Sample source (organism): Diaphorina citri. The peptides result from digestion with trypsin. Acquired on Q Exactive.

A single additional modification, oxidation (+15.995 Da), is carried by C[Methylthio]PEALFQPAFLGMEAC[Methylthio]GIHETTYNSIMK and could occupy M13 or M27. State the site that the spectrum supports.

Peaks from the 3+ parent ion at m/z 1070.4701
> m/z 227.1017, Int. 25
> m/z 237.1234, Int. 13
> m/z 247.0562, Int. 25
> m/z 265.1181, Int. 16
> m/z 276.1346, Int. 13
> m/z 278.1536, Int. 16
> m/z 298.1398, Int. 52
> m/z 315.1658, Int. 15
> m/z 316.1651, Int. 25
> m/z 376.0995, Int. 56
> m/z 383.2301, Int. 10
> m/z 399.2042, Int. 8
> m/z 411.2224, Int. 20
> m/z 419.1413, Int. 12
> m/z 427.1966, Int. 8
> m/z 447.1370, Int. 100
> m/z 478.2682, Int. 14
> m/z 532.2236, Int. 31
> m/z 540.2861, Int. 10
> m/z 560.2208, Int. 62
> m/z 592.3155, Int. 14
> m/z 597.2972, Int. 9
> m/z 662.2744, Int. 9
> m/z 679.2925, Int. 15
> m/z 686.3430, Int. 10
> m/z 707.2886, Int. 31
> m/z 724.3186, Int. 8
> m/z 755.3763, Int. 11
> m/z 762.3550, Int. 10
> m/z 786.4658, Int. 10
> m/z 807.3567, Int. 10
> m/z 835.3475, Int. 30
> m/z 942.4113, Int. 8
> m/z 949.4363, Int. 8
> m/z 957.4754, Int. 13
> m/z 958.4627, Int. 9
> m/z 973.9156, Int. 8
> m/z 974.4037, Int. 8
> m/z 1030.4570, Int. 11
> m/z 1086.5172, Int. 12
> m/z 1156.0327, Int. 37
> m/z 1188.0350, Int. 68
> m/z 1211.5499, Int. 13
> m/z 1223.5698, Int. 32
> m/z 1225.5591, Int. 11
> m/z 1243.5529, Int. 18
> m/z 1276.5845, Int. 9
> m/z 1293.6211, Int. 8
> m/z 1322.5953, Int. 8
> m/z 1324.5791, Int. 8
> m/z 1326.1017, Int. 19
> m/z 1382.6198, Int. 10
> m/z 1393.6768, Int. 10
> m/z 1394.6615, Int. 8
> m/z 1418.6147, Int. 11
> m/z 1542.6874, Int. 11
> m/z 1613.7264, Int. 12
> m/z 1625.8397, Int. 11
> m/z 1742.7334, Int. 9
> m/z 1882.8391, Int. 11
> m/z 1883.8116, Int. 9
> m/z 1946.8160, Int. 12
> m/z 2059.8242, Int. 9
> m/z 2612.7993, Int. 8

Modified at M13: C[Methylthio]PEALFQPAFLGM[Oxidation]EAC[Methylthio]GIHETTYNSIMK. When tested against y2 at 278.1536, y5 at 592.3155 and y10 at 1223.5698, the placement at M13 holds and the placement at M27 does not.

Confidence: 99%
Identified fragments:
278.1536	y2
478.2682	y4
592.3155	y5
755.3763	y6
957.4754	y8
1086.5172	y9
1223.5698	y10
1393.6768	y12
1542.6874	y13
1613.7264	y14
807.3567	y14²⁺
1742.7334	y15
1946.8160	y17
973.9156	y17²⁺
1030.4570	y18²⁺
1188.0350	y21²⁺
247.0562	b2
376.0995	b3
447.1370	b4
560.2208	b5
707.2886	b6
835.3475	b7
1156.0327	y21-CH4SO²⁺
1243.5529	y22-NH3²⁺
419.1413	a4
532.2236	a5
679.2925	a6
227.1017	internal PE
237.1234	internal TY-CO
265.1181	internal TY
276.1346	internal FQ
298.1398	internal PEA
315.1658	internal NSI
316.1651	internal PAF
411.2224	internal PEAL